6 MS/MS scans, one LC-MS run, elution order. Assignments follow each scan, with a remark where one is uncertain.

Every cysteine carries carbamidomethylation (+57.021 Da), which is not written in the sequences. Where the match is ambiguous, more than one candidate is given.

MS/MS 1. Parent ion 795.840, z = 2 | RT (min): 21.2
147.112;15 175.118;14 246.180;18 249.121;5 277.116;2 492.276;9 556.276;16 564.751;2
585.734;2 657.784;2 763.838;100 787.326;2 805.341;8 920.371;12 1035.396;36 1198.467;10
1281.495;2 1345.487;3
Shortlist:
  FEGEARDN[Deamidated]DYM[Oxidation]VK 0.99
Peak assignments: 763.838 [precursor-CH4SO^2], 1035.396 [b9], 246.180 [y2], 556.276 [y4], 147.112 [y1], 920.371 [b8], 1198.467 [b10], 492.276 [y4-CH4SO], 805.341 [b7], 249.121 [a2], 1345.487 [b11], 1281.495 [b11-CH4SO], 657.784 [y11^2], 277.116 [b2], 787.326 [precursor-NH3^2], 564.751 [y9^2]

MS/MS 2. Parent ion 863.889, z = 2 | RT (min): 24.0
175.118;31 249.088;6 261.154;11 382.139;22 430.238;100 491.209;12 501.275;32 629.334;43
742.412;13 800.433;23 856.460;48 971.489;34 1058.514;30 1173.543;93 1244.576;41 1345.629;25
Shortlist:
  YAMTSN[Deamidated]SDNLGAAPSAR 0.90
Peak assignments: 430.238 [y4], 1173.543 [y12], 856.460 [y9], 629.334 [y7], 971.489 [y10], 501.275 [y5], 175.118 [y1], 1058.514 [y11], 742.412 [y8]

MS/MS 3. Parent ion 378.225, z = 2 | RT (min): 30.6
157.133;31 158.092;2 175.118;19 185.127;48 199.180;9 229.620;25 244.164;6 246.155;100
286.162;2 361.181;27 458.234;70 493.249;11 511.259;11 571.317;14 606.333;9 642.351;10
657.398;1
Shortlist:
  LALPN[Deamidated]AR 0.99
Peak assignments: 246.155 [y2], 458.234 [y4], 185.127 [b2], 157.133 [a2], 361.181 [y3], 229.620 [y4^2], 175.118 [y1], 571.317 [y5], 642.351 [y6], 158.092 [y1-NH3], 286.162 [y5^2]

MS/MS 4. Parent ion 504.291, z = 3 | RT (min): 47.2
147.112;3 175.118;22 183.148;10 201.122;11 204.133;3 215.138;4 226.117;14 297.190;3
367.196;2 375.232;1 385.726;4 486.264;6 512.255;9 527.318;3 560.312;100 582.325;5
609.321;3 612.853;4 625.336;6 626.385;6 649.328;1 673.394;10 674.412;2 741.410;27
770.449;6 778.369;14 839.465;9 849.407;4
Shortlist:
  IKADVVDPLGGASIR 0.99
Peak assignments: 560.312 [y6], 741.410 [b7], 175.118 [y1], 201.122 [internal-SI], 673.394 [y7], 626.385 [b6], 770.449 [y8], 486.264 [y5-NH3], 385.726 [y8^2], 527.318 [b5], 375.232 [y3]

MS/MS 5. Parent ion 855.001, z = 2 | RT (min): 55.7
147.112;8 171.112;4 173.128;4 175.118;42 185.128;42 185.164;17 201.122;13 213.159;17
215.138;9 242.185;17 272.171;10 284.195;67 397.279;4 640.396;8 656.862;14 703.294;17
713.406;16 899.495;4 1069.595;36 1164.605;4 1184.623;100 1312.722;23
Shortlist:
  IAVLKDGLLQ[Deamidated]QVGTPR 0.50
  IAVLKDGLLQQ[Deamidated]VGTPR 0.45
The doubt is over which residue is modified.
Peak assignments (best match): 1184.623 [y11], 284.195 [b3], 175.118 [y1], 185.128 [b2], 1069.595 [y10], 1312.722 [y12], 185.164 [internal-VL-CO], 242.185 [internal-LK], 213.159 [internal-VL], 713.406 [y13^2], 656.862 [y12^2], 272.171 [y2], 640.396 [b6], 171.112 [internal-AV], 397.279 [b4], 899.495 [y8]

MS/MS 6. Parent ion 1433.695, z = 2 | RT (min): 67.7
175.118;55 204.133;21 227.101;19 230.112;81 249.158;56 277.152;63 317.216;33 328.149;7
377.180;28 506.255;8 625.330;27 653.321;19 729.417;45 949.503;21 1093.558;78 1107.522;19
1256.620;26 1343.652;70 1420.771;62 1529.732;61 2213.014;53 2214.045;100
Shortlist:
  YITQFPETNEIWSYGSGYGGNALLGK picked at isotope +1 0.75
  YITQFPETN[Deamidated]EIWSYGSGYGGNALLGK 0.15
Either deamidation, or the instrument picked a heavier isotope.
Peak assignments (best match): 230.112 [internal-TQ], 1093.558 [y12], 1343.652 [y14], 277.152 [b2], 1529.732 [y15], 249.158 [a2], 2213.014 [y21], 729.417 [y8], 317.216 [y3], 377.180 [internal-TQF], 625.330 [a5], 1256.620 [y13], 949.503 [y10], 204.133 [y2], 653.321 [b5], 227.101 [internal-PE], 506.255 [b4], 328.149 [internal-PET]

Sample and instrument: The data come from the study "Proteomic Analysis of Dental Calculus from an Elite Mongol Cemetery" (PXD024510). The proteins had been digested by trypsin. MS used: Q Exactive.